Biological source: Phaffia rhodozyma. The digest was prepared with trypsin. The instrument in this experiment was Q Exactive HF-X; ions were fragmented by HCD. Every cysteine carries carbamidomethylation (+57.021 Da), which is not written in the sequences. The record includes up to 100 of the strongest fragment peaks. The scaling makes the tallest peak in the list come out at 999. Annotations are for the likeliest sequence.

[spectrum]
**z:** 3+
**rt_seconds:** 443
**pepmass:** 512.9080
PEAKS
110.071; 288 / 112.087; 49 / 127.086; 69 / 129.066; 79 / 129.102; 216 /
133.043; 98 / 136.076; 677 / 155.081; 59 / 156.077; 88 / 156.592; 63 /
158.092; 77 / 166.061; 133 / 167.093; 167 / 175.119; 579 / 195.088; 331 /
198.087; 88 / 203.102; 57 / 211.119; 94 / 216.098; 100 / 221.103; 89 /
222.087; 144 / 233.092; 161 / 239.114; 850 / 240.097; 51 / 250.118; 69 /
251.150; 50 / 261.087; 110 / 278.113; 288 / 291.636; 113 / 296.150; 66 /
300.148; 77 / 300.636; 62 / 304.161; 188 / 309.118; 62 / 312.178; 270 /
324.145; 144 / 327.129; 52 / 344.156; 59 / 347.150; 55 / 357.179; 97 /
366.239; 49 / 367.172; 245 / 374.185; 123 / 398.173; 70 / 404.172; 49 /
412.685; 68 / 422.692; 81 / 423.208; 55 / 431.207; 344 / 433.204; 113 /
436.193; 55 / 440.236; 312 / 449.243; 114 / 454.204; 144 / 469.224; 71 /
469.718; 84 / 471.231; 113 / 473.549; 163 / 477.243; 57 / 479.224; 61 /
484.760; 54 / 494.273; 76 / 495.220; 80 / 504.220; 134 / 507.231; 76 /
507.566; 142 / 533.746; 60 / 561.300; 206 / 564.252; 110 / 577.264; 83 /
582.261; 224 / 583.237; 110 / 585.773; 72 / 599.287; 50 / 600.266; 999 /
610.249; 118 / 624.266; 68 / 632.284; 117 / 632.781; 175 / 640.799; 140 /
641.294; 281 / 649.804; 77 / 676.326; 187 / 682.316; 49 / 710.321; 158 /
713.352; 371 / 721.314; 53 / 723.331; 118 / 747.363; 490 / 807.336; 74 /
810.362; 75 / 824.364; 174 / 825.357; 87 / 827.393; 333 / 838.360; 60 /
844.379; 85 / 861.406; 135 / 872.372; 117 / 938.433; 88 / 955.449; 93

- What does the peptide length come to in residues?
  Residue count: 12.

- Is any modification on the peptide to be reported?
  Modifications to report: none.

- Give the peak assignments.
  110.071  immonium H
112.087  immonium R-NH3
133.043  immonium C(cam)
156.592  y2^2+
158.092  y1-NH3
175.119  y1
198.087  int. QS-H2O
211.119  a2
216.098  int. QS
221.103  b2-H2O
239.114  b2
291.636  b5^2+
300.636  y4^2+
312.178  y2
344.156  int. QSQ
347.150  b6-NH3^2+
357.179  y5^2+
367.172  b3
404.172  b7-NH3^2+
412.685  b7^2+
423.208  y3-NH3
436.193  b4-H2O
440.236  y3
454.204  b4
469.224  b8^2+
469.718  y7-NH3^2+
479.224  y11^3+
507.231  precursor-NH3^3+
533.746  y8-NH3^2+
564.252  b5-H2O
577.264  y9-NH3^2+
582.261  b5
583.237  y4-NH3
585.773  y9^2+
600.266  y4
640.799  y10-H2O^2+
641.294  y10-NH3^2+
649.804  y10^2+
710.321  b6
713.352  y5
807.336  b7-NH3
810.362  y6-NH3
824.364  b7
827.393  y6
938.433  y7-NH3
955.449  y7

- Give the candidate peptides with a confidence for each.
  1) THQSQQNLCQHR | 99%